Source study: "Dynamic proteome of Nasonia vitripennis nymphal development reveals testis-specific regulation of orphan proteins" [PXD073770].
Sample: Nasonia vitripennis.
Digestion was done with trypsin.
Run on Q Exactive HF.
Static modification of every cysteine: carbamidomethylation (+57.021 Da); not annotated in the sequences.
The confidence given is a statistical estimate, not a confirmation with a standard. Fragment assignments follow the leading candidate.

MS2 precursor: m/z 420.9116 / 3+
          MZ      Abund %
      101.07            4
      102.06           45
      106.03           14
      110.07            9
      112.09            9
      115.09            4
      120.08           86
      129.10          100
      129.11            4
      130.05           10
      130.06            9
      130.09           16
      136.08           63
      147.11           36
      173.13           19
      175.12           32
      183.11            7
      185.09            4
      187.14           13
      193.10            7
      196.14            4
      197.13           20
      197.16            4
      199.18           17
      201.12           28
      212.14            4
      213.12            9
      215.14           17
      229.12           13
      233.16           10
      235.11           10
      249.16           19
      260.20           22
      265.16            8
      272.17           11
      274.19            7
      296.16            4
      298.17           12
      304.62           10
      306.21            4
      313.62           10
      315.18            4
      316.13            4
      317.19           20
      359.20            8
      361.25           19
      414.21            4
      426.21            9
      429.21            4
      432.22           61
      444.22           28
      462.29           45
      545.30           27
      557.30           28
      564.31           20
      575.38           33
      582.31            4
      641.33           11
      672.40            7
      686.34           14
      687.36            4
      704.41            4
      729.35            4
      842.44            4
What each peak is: 147.11: y1 | 260.20: y2 | 361.25: y3 | 462.29: y4 | 575.38: y5 | 704.41: y6 | 315.18: b2 | 444.22: b3 | 557.30: b4 | 686.34: b5 | 129.10: y1-H2O | 130.09: y1-NH3 | 426.21: b3-H2O | 429.21: internal WEI | 102.06: immonium E
Peptide matches:
  KWEIELTTLK, probability 0.99
Mods: none | Elemental formula: C59H97N13O17 | Calculated mass: 1259.7125 Da | Explained intensity: 37% | Bond coverage: 8 of 9 | From protein: WH1 domain-containing protein (A0A7M7G7H3) | Organism: Nasonia vitripennis | Residues the ladder does not order: K1-W2